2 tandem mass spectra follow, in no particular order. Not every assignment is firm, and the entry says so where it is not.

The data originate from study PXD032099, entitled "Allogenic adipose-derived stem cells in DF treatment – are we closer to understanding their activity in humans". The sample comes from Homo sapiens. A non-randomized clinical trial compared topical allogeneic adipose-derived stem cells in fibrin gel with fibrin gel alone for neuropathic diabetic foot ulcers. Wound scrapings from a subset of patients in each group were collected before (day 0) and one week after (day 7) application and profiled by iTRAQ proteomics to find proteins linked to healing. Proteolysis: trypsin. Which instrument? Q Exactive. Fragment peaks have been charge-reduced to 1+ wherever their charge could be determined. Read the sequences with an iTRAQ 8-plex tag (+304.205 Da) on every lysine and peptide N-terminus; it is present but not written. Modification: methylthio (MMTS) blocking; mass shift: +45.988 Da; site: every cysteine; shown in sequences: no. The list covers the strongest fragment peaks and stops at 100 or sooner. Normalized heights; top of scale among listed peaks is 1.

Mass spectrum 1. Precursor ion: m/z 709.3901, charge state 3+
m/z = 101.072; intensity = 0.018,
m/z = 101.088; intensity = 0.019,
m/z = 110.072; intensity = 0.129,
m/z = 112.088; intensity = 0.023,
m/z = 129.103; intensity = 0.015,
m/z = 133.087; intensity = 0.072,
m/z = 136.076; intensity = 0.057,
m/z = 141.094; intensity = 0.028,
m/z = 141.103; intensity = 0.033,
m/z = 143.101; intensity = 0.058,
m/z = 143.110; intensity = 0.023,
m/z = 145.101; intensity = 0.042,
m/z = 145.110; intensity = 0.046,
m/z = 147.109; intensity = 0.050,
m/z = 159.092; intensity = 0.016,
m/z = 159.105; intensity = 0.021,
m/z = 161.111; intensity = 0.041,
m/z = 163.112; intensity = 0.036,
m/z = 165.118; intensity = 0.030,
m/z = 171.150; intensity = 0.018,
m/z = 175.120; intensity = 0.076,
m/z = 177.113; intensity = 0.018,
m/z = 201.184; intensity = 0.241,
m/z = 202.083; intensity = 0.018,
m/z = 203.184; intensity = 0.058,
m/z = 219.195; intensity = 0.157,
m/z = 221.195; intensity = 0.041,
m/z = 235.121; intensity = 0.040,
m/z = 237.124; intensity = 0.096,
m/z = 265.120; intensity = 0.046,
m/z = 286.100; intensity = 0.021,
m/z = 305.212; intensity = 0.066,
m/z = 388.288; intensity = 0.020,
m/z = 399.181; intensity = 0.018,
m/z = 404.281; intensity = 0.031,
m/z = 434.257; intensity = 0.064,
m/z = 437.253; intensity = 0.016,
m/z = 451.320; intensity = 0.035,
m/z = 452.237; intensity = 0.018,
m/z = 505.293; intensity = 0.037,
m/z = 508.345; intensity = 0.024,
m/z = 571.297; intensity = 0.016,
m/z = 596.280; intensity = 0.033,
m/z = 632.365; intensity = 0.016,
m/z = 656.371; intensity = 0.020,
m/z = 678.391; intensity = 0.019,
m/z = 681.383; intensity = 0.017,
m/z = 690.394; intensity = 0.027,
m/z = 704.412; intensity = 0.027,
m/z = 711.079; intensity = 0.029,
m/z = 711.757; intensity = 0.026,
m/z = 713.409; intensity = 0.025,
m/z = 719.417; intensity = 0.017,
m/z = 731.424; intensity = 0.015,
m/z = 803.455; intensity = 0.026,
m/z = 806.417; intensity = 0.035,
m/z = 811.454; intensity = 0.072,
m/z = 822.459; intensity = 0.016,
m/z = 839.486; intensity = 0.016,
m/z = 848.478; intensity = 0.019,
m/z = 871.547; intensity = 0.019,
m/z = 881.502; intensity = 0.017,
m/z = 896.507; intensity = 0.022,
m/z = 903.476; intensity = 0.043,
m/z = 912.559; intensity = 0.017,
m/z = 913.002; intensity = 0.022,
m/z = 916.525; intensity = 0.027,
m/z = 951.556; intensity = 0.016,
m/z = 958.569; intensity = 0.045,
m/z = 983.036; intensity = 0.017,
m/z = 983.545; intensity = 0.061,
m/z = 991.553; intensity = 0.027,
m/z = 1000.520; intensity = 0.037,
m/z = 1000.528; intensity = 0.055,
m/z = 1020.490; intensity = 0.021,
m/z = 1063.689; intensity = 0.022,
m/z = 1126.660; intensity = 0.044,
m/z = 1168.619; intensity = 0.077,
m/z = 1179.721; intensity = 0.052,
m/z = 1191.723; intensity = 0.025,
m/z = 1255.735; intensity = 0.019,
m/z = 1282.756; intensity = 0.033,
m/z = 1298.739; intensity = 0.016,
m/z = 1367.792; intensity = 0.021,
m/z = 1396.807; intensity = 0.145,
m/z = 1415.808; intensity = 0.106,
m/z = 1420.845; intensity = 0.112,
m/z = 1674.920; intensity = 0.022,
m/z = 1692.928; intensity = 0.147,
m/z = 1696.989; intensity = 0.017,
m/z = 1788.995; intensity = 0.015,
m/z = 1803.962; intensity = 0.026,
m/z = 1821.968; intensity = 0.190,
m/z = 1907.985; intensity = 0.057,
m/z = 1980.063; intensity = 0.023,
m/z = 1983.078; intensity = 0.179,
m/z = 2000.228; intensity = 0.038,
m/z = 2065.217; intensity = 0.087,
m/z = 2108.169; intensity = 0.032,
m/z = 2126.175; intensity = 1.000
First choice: EAPSLRPAPPPISGGGYR, confident, 99%
Molecular formula: C88[13C]7H152N27[15N]O27
Calculated monoisotopic mass: 2125.1587 Da
Bonds covered: 9 of 17
Source protein: Fibrinogen beta chain (FGB, P02675)
Location: 55-72
Order not shown by the fragments: P3-R6, P7-A8, P11-I12, S13-G16
What each peak is: y1 = 175.120, y6 = 596.280, y8 = 806.417, y9 = 903.476, y9++ = 452.237, y10 = 1000.520, y12 = 1168.619, y16++ = 811.454, y17 = 1692.928, b1 = 434.257, b2 = 505.293, b6 = 958.569, b8 = 1126.660, b16 = 1788.995, precursor = 2126.175, imm. R-NH3 = 112.088, imm. Y = 136.076, tag ion = 305.212

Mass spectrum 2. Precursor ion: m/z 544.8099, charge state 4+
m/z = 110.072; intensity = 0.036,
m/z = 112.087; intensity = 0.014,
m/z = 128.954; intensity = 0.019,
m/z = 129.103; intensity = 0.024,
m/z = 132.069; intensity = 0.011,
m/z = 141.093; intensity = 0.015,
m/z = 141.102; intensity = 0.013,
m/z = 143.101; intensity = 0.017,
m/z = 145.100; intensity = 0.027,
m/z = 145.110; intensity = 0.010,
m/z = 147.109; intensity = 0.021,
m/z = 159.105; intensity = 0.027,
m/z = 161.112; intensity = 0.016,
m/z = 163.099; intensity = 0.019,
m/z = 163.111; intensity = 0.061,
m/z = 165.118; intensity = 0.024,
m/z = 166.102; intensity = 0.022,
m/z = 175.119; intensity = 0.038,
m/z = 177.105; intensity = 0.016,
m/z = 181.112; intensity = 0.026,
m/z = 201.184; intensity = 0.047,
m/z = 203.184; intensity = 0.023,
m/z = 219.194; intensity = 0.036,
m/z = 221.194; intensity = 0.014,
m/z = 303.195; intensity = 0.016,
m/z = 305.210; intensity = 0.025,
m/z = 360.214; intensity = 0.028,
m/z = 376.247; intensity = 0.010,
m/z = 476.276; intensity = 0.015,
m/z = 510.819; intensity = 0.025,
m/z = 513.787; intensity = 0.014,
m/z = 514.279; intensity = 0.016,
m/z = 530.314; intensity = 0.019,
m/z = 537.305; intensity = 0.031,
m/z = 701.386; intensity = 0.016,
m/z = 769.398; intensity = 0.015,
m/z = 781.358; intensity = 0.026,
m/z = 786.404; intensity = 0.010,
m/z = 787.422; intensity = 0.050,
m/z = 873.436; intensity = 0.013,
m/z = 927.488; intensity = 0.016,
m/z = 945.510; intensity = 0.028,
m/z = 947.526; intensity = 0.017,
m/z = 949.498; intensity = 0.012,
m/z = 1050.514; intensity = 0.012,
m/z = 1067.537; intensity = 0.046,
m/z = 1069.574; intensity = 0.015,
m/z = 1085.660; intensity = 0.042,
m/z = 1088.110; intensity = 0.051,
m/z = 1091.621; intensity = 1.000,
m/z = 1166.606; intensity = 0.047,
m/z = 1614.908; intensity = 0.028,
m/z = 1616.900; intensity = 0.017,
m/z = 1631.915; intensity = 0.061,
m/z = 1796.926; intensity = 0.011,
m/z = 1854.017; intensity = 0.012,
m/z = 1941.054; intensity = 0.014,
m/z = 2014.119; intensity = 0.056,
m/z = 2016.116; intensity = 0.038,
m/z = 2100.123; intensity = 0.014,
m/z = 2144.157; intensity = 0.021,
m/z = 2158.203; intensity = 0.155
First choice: no reliable match